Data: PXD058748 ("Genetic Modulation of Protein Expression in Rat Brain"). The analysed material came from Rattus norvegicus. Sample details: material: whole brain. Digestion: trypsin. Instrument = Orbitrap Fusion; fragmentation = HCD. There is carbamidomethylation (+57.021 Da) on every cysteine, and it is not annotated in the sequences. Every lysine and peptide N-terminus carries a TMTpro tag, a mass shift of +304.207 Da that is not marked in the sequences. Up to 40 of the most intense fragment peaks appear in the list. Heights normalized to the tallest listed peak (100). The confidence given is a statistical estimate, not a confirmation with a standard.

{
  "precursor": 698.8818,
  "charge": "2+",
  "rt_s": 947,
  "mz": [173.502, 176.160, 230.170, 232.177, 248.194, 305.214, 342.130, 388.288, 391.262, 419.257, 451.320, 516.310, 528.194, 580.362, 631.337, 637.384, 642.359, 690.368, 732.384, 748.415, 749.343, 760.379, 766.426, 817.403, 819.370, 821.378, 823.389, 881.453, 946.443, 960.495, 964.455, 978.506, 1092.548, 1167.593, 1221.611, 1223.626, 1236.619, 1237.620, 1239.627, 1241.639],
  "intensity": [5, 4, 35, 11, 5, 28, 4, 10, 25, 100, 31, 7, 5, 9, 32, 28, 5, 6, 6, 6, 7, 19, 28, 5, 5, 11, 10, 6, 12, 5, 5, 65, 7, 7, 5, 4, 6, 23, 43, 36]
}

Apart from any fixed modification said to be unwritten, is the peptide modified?
No modifications to list.

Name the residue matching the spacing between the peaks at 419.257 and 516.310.
Gap 97.053: proline (P), residue mass 97.053.

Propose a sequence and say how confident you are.
1. NPDEGEK (0.99)

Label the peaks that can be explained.
419.26: b_1
978.51: y_6
631.34: b_3
451.32: y_1
637.38: y_3
766.43: y_4
305.21: tag ion
391.26: a_1
760.38: b_4
946.44: b_6
580.36: y_2
516.31: b_2
881.45: y_5
748.42: y_4-H2O
732.38: a_4
690.37: precursor-NH3²⁺
528.19: int(PDEGE)
817.40: b_5
960.50: y_6-H2O
342.13: int(PDE)

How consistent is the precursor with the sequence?
With a calculated m/z of 698.8818, the error comes to 0.0 ppm.